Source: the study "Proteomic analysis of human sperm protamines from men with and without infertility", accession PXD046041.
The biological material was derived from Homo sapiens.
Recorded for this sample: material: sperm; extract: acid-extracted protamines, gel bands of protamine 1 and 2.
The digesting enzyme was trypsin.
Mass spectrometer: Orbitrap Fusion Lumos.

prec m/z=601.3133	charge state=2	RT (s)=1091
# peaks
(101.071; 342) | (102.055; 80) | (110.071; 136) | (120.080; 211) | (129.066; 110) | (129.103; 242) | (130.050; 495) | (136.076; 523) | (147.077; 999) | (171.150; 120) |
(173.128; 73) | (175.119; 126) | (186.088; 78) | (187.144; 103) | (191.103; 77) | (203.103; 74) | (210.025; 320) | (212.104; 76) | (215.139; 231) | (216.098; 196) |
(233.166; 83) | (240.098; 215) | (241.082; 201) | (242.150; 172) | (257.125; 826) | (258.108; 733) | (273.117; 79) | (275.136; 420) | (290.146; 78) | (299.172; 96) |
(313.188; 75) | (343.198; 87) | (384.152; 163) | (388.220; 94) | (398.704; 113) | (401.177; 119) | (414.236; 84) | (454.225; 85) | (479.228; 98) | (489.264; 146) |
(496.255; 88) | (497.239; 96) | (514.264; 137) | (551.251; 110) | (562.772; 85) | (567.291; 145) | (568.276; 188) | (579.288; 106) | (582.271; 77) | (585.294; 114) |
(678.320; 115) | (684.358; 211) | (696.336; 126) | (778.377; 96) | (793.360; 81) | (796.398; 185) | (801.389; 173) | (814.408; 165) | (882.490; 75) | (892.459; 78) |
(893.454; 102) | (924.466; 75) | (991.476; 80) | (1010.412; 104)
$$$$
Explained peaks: 147.077 (y1 +Q); 275.136 (y2 +Q); 388.220 (y3 +L); 489.264 (y4 +T); 216.098 (b2 +TN); 273.117 (b3 +G); 401.177 (b4 +Q); 514.264 (b5 +L); 585.294 (b6 +A); 814.408 (b8 +QT); 129.066 (y1-H2O); 130.050 (y1-NH3); 257.125 (y2-H2O); 258.108 (y2-NH3); 384.152 (b4-NH3); 496.255 (b5-H2O); 497.239 (b5-NH3); 567.291 (b6-H2O); 568.276 (b6-NH3); 696.336 (b7-NH3); 796.398 (b8-H2O); 186.088 (internal-GQ); 187.144 (internal-TL-CO); 215.139 (internal-TL); 242.150 (internal-QL); 299.172 (internal-GQL); 313.188 (internal-QLA); 343.198 (internal-QTL); 414.236 (internal-LAQT); 101.071 (immonium Q)
Top candidate: TNGQLAQTLQQ
Posterior probability: 0.99
PTMs: none
Formula: C49H84N16O19
Theoretical neutral mass: 1200.6099 Da
Precursor error: +1.8 ppm
Intensity explained: 61%
Bonds covered: 9 of 10
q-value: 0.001
Order not fixed by the main ion series: T1-N2